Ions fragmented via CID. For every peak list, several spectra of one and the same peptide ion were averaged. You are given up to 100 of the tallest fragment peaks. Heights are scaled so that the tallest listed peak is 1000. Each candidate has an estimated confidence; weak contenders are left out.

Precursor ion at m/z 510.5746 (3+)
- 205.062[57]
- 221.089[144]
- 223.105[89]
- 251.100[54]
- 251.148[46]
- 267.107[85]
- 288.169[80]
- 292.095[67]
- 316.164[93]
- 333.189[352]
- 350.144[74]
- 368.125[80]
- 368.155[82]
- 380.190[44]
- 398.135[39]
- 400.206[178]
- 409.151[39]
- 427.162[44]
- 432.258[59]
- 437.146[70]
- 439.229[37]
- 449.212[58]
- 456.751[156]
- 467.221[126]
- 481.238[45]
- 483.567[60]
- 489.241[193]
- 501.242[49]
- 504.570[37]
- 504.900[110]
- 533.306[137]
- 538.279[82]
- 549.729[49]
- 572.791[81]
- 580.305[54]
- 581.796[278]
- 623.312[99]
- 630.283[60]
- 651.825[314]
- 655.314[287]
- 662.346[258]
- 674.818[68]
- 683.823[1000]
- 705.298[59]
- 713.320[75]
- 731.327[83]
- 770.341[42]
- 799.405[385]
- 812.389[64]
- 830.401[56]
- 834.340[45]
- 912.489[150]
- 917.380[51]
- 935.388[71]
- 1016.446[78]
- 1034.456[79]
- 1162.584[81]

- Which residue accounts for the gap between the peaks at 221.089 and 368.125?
  The gap is 147.036, which matches methionine (M) with oxidation, residue mass 147.035.

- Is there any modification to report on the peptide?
  Yes, report oxidation on M3.

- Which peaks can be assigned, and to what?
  [(205.062, "internal GM(+15.99)"), (221.089, "b2"), (223.105, "internal SY-CO"), (251.100, "internal SY"), (251.148, "internal IH"), (267.107, "internal HE"), (292.095, "internal GM(+15.99)S"), (316.164, "y2-NH3"), (333.189, "y2"), (350.144, "internal HET-H2O"), (368.125, "b3"), (368.155, "internal HET"), (380.190, "internal IHE"), (398.135, "internal M(+15.99)SY"), (400.206, "y6++"), (432.258, "y3"), (437.146, "b4-H2O"), (456.751, "y7++"), (467.221, "internal HETV"), (481.238, "internal IHET"), (489.241, "p-CH4SO+++"), (501.242, "internal SYIH"), (504.570, "p-H2O+++"), (504.900, "p-NH3+++"), (533.306, "y4"), (538.279, "y8++"), (549.729, "b9++"), (572.791, "y9-H2O++"), (581.796, "y9++"), (623.312, "y10-CH4SO++"), (651.825, "y11-CH4SO++"), (655.314, "y10++"), (662.346, "y5"), (674.818, "y11-H2O++"), (683.823, "y11++"), (799.405, "y6"), (912.489, "y7"), (1034.456, "b9-CH4SO"), (1162.584, "y9")]

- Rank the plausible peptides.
  YGM(+15.99)SYIHETVWK - 99%

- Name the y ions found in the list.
  y2, y3, y4, y5, y6, y7, y8, y9, y10 and y11.

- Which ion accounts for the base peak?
  The ion y11++ gives the peak at m/z 683.823; it corresponds to the last 11 residues (GMSYIHETVWK), charge 2+.

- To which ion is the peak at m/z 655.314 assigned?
  You are looking at y10++ at m/z 655.314, which corresponds to the last 10 residues (MSYIHETVWK), charge 2+.